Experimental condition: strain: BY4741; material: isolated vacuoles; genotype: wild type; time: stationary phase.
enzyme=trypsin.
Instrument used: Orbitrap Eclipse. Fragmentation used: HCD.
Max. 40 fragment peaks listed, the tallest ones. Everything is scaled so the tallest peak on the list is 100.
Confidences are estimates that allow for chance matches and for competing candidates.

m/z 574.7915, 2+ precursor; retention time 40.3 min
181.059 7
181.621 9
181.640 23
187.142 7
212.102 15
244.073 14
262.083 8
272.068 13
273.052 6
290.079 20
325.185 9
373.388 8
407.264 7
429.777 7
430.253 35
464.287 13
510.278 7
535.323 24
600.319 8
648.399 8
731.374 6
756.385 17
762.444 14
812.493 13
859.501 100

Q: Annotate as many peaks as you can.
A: 212.10: internal PN, 262.08: a2, 272.07: b2-H2O, 290.08: b2, 325.19: internal PNI, 407.26: y3, 430.25: y8++, 464.29: y4, 535.32: y5, 648.40: y6, 762.44: y7, 859.50: y8

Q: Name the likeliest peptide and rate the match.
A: EC[+57.0215]PNIAGFIK
Conf.: confident

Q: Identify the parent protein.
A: Reticulon-like protein 1 (RTN1, Q04947), residues 89 to 98.

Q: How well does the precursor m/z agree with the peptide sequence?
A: Theoretical m/z = 574.7921, thus error = -1.0 ppm.

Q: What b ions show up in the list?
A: b2.

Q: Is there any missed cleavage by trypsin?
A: None present.